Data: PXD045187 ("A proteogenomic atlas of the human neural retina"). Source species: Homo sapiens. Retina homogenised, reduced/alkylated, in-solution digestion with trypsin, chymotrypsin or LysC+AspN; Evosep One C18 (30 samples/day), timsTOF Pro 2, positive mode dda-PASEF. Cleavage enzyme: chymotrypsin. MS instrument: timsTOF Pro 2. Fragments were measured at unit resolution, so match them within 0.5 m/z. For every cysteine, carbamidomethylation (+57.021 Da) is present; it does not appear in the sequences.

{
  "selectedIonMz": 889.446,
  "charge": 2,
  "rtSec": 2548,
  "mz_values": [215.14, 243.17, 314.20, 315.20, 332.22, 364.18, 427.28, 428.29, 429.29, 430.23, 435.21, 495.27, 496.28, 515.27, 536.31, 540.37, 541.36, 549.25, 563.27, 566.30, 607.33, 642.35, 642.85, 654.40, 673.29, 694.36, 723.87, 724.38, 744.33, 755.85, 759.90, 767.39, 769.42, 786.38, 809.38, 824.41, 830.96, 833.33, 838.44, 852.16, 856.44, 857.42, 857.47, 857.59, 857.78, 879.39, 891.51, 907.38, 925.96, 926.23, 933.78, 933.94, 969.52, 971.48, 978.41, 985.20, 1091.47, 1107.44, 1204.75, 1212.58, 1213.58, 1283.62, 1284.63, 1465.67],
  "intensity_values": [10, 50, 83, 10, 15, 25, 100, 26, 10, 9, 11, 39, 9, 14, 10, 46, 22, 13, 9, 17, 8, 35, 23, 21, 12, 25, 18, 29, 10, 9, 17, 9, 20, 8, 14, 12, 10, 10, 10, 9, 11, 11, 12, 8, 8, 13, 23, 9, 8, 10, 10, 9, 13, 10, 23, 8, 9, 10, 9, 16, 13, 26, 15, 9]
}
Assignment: DVVIINDSLDQAYAEL
Chance of being right: 0.99
Calculated monoisotopic mass: 1776.8782 Da; Matched intensity: 53%; Backbone bonds with an ion: 12 of 15; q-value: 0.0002; Order not shown by the fragments: D1-V2, A14-L16
Ions assigned:
215.14	b2
243.17	y2-H2O
314.20	b3
332.22	y3
427.28	b4
428.29	b4+i
495.27	y4
496.28	y4+i
540.37	b5
541.36	b5+i
566.30	y5
654.40	b6
694.36	y6
769.42	b7
809.38	y7
838.44	b8-H2O
856.44	b8
969.52	b9
1212.58	b11
1213.58	b11+i
1283.62	b12
1284.63	b12+i